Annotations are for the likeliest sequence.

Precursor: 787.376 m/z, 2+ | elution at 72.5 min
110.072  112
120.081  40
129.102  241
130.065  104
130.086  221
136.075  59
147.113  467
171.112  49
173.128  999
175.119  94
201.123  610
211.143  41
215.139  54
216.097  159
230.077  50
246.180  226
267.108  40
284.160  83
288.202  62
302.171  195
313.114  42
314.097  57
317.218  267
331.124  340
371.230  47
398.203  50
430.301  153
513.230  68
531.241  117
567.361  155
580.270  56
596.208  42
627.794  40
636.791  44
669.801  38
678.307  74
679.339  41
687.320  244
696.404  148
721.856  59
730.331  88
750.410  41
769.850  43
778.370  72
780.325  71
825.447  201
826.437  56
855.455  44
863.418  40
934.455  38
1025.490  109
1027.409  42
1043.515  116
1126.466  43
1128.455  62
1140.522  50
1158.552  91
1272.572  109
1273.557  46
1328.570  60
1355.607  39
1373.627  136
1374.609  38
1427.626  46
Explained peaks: imm(H) (110.07), y1-H2O (129.10), y1-NH3 (130.09), y1 (147.11), int(AV) (171.11), a2 (173.13), b2 (201.12), int(LT) (215.14), int(TN) (216.10), int(ND) (230.08), y2 (246.18), int(EH) (267.11), b3-H2O (284.16), b3 (302.17), int(TND-H2O) (313.11), y3 (317.22), int(TND) (331.12), b4-H2O (398.20), y4 (430.30), b5-H2O (513.23), b5 (531.24), y5 (567.36), y10-H2O++ (627.79), y10++ (636.79), y11-H2O++ (678.31), y11++ (687.32), y6 (696.40), p-H2O++ (778.37), y7 (825.45), y8-H2O (1025.49), y8 (1043.52), y9-H2O (1140.52), y9 (1158.55), y10 (1272.57), b11 (1328.57), y11-H2O (1355.61), y11 (1373.63), b12 (1427.63)
Best candidate: SLTNDW[Dioxidation]EEHLAVK - 90%
Mods: dioxidation on W6 | Chemical formula: C68H104N18O25 | Explained intensity: 82% | Bond coverage: 11 of 12 | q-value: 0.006 | Order taken from the database: S1-L2

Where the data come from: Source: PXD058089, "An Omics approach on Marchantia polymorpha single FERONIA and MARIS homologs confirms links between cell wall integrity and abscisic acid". The sample analysed here came from Marchantia polymorpha. Recorded for this sample: run type: fraction series; material: thallus with rhizoids; pooled conditions: Tak-1, Tak-2, Mpfer-1, Mpmri-1; extract: strong cation exchange fractionation; fraction: SCX fraction 8. Proteins were subjected to digestion with trypsin. Fragmentation by HCD; spectra measured on Q Exactive Plus.